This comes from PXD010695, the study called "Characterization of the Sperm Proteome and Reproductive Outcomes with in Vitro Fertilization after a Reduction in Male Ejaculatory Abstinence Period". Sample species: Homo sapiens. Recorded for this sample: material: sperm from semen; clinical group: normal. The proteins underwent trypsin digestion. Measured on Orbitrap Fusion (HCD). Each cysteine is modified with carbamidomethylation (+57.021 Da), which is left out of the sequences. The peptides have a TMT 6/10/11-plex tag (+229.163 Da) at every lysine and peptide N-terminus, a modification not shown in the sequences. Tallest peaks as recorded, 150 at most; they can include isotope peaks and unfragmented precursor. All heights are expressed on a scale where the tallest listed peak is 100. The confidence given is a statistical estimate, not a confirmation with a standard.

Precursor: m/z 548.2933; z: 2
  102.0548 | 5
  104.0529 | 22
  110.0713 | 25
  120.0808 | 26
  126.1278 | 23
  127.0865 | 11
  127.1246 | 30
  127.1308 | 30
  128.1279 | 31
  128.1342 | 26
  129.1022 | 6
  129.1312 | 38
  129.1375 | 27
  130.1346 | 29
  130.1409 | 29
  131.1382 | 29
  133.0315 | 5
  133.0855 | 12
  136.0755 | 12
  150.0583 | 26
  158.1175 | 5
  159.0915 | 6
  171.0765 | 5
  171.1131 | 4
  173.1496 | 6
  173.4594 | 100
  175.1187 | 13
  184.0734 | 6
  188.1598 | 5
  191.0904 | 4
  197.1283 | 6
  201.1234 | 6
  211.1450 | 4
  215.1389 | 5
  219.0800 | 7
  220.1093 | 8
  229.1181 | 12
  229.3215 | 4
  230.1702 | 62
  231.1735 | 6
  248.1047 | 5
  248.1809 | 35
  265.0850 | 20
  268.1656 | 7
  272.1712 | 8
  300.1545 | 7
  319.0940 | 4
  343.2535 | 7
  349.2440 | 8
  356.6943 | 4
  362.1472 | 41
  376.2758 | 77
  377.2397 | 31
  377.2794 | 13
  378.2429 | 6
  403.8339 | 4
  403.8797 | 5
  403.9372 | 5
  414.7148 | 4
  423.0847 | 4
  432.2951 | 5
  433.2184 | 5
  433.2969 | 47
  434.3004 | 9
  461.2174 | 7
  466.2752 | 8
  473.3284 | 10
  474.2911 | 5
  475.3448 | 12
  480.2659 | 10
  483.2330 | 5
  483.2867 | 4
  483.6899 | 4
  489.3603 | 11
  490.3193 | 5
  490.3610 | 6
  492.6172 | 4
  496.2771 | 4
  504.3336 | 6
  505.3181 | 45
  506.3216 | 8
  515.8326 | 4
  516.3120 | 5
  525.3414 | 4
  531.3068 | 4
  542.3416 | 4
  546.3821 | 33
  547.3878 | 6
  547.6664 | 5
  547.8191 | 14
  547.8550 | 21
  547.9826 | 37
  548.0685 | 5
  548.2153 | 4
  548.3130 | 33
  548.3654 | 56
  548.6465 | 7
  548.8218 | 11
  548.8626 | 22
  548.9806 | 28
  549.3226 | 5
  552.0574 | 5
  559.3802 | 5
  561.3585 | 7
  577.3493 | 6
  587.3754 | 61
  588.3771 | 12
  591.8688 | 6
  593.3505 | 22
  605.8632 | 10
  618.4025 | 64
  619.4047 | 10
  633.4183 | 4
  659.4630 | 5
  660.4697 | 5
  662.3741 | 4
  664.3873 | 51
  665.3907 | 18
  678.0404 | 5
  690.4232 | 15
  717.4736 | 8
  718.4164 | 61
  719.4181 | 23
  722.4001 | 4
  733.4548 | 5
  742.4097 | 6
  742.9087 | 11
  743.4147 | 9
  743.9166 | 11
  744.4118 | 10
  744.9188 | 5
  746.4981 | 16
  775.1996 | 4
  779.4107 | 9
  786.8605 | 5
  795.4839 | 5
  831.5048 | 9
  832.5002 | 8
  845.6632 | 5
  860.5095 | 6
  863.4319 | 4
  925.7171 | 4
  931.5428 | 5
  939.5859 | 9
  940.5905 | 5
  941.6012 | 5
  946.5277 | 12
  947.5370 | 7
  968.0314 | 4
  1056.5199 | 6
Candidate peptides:
1. FPLMLDM - 95%
Elemental formula: C48[13C]4H83N8[15N]O12S2
Calculated monoisotopic mass: 1094.5707 Da
Intensity explained: 33%
Bond coverage: 6 of 6
Protein: Ubiquitin carboxyl-terminal hydrolase 14 (USP14, P54578)
Location: 349-355
Taxon: Homo sapiens
Fragment matches: 104.05 (imm M), 120.08 (imm F), 126.13 (reporter ion), 127.12 (reporter ion), 127.13 (reporter ion), 128.13 (reporter ion), 128.13 (reporter ion), 129.13 (reporter ion), 129.14 (reporter ion), 130.13 (reporter ion), 130.14 (reporter ion), 131.14 (reporter ion), 150.06 (y_1), 230.17 (cleaved tag), 231.17 (cleaved tag 13C), 265.09 (y_2), 349.24 (a_1), 377.24 (b_1), 378.24 (b_1 13C), 474.29 (b_2), 559.38 (a_3), 587.38 (b_3), 588.38 (b_3 13C), 690.42 (a_4), 718.42 (b_4), 719.42 (b_4 13C), 831.50 (b_5), 946.53 (b_6), 947.54 (b_6 13C)